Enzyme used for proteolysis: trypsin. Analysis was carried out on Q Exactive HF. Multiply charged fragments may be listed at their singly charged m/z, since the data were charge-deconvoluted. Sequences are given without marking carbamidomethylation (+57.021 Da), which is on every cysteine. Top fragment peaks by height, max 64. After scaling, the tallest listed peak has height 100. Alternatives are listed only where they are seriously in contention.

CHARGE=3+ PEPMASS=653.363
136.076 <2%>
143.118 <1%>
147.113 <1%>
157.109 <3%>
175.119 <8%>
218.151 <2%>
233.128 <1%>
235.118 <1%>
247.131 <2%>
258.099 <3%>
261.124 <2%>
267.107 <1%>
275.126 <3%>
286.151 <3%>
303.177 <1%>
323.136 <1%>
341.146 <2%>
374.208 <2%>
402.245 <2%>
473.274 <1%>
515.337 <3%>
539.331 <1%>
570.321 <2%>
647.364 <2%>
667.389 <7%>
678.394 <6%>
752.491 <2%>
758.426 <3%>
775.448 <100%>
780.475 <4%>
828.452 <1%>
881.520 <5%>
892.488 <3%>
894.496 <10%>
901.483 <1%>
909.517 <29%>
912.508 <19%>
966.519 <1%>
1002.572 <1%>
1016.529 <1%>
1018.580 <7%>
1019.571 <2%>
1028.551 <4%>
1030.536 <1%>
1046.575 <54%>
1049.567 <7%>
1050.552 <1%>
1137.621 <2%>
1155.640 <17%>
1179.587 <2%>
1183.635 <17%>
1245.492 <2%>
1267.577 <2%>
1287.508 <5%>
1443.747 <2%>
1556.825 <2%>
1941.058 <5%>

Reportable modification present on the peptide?
The answer is no.

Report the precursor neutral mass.
1957.067 Da, the result of (m/z minus 1.00728) times 3.

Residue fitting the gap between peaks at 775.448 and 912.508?
The interval measures 137.060 and matches histidine (H), residue mass 137.059.

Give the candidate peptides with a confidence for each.
RPATLQIEHHPYLVQR (99%)

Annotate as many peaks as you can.
136.076: Y immonium
157.109: y1-18
175.119: y1
233.128: int PY-28
235.118: int HP
247.131: int HH-28
261.124: int PY
267.107: int EH
275.126: int HH
286.151: y2-17
303.177: y2
374.208: int PYL
402.245: y3
473.274: int PYLV
515.337: y4
539.331: b5
647.364: parent-18^3
667.389: b6
678.394: y5
758.426: y6-17
775.448: y6
780.475: b7
828.452: b14^2
881.520: a8
892.488: b15^2
901.483: y15^2
909.517: b8
912.508: y7
1018.580: a9
1046.575: b9
1049.567: y8
1155.640: a10
1183.635: b10
1443.747: b12
1556.825: b13

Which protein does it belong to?
NADP-dependent oxidoreductase domain-containing protein (BJF96_g1088, A0A2J8CTC6), residues 185 to 200.

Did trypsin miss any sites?
There are none.

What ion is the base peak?
m/z 775.448 is identified as y6, representing the last 6 residues (PYLVQR), charge 1+.